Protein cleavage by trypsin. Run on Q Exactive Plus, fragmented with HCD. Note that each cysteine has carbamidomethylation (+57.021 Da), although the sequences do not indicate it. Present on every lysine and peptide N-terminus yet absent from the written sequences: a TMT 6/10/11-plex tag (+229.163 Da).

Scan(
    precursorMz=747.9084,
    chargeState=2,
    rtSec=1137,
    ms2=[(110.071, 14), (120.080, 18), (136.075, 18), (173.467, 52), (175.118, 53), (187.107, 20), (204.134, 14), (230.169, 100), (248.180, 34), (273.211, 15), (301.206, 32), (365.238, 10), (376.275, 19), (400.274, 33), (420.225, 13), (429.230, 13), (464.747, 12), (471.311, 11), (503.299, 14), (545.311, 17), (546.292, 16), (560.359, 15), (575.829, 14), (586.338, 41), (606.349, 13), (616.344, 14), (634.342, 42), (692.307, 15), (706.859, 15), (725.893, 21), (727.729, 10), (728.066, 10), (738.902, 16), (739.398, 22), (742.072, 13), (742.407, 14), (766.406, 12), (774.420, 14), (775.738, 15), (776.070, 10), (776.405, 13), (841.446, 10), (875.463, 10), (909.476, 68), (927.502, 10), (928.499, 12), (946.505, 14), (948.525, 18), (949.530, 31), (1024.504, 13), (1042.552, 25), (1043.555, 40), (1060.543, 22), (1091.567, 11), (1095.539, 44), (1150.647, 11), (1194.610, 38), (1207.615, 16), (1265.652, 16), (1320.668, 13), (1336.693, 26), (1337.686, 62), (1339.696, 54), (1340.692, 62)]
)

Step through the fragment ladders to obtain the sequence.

From precursor m/z 747.9084 and charge 2+, the neutral mass comes to 1493.802 Da.

y series from the C-terminal end, starting value H2O + H+ (19.018):
y1 175.118: +156.100 = R
y(n) 909.476: +734.358 = a gap, left open
y(n) 1024.504: +115.028 = tentatively D
y(n) 1095.539: +71.035 = A
y(n) 1194.610: +99.071 = V
The gap from the last y ion to the whole peptide (MH+) is 300.20, which corresponds to A with the terminal +229.16

For the b series, read from the N-terminus and start from a proton (1.007):
b1 301.206: +300.199 = A with the terminal +229.16
b2 400.274: +99.068 = V
b3 471.311: +71.037 = A
b4 586.338: +115.027 = tentatively D
b6 774.420: +188.082 = a gap that may be S + T (this step gives no order)
b7 875.463: +101.043 = T
b8 946.505: +71.042 = A
b9 1060.543: +114.038 = N
b10 1207.615: +147.072 = F
(MH+ - H2O) less the final b ion: 269.18 = a gap that may be L/I + R (this step gives no order)

The complement of y 175.118 lies 113.08 from b 1207.615: L/I

What the steps support is AVA[115.027 Da][188.082 Da]TANFLR; they leave the rest open. L = Leu or Ile.

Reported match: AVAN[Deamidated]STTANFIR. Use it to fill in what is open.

115.027 = N[Deamidated] (calculated 115.027)
188.082 = ST (calculated 188.080)
Its calculated mass is 1493.804 Da, and the precursor gives 1493.802.

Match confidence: 0.99
Fragment ions: imm F = 120.080, y1 = 175.118, intact tag = 230.169, a1 = 273.211, b1 = 301.206, b2 = 400.274, b3 = 471.311, b4 = 586.338, precursor-H2O++ = 738.902, precursor-NH3++ = 739.398, b6 = 774.420, b7 = 875.463, y8 = 909.476, b8-H2O = 928.499, b8 = 946.505, y9 = 1024.504, b9 = 1060.543, y10 = 1095.539, y11 = 1194.610, b10 = 1207.615